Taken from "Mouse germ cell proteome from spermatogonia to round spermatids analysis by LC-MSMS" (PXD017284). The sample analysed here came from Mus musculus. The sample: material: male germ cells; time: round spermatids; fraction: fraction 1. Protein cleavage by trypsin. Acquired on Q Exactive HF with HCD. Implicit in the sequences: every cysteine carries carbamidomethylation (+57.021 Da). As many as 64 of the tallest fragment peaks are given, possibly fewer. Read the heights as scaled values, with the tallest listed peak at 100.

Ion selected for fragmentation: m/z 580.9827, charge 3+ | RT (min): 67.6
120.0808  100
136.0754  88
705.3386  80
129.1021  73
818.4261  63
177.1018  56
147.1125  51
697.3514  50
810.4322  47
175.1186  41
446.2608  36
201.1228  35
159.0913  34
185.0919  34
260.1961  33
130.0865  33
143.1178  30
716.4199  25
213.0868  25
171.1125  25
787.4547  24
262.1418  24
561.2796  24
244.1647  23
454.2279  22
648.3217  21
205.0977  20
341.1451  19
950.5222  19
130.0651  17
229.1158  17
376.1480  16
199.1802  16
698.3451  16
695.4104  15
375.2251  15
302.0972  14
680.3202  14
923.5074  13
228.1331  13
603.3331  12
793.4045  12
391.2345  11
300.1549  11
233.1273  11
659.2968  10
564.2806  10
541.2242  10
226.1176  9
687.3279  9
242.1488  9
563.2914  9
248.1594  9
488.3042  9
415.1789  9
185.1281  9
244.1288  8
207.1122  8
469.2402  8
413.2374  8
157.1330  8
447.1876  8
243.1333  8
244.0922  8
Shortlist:
* DIKPENLLLGSN[Deamidated]GELK	99%
Elemental formula: C76H129N19O27; Explained intensity: 45%; Cleavages seen: 10 of 15; Precursor neutral mass: 1739.926 Da; Residues whose order the peaks leave open: D1-I2, K3-N6, G13-E14
Fragment matches: {"129.1021": "y1-H2O", "130.0865": "y1-NH3", "147.1125": "y1", "201.1228": "a2", "229.1158": "b2", "260.1961": "y2", "300.1549": "GEL internal", "302.0972": "N[Deamidated]GE internal", "341.1451": "PEN internal", "415.1789": "N[Deamidated]GEL internal", "446.2608": "y4", "454.2279": "PENL internal", "469.2402": "KPEN internal", "561.2796": "y5", "648.3217": "y6", "680.3202": "b6-NH3", "687.3279": "y7-H2O", "697.3514": "b6", "705.3386": "y7", "793.4045": "b7-NH3", "810.4322": "b7", "818.4261": "y8", "923.5074": "b8"}